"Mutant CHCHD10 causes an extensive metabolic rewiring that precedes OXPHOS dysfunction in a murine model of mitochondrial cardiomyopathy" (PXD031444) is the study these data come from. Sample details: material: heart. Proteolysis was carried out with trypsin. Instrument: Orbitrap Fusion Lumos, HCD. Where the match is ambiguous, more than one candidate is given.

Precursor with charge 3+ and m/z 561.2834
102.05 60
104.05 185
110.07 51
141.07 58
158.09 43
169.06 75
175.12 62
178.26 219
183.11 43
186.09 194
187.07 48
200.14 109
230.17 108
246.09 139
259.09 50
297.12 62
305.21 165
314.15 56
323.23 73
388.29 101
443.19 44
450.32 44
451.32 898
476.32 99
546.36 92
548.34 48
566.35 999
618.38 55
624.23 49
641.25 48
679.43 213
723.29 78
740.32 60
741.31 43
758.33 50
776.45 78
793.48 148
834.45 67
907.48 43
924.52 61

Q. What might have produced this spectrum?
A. ANAGEESVMNLDK[+304.2071]
Conf.: near certain, 99%

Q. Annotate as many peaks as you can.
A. 102.05 = imm. E | 104.05 = imm. M | 158.09 = a2 | 169.06 = b2-NH3 | 186.09 = b2 | 187.07 = int. GE | 246.09 = int. MN | 259.09 = int. EE | 297.12 = b4-NH3 | 305.21 = whole tag | 443.19 = b5 | 451.32 = y1 | 548.34 = y2-H2O | 566.35 = y2 | 641.25 = b7-H2O | 679.43 = y3 | 740.32 = b8-H2O | 741.31 = b8-NH3 | 758.33 = b8 | 776.45 = y4-NH3 | 793.48 = y4 | 907.48 = y5-NH3 | 924.52 = y5

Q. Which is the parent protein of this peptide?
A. Succinate dehydrogenase [ubiquinone] flavoprotein subunit, mitochondrial (Sdha, Q8K2B3), residues 486 to 498.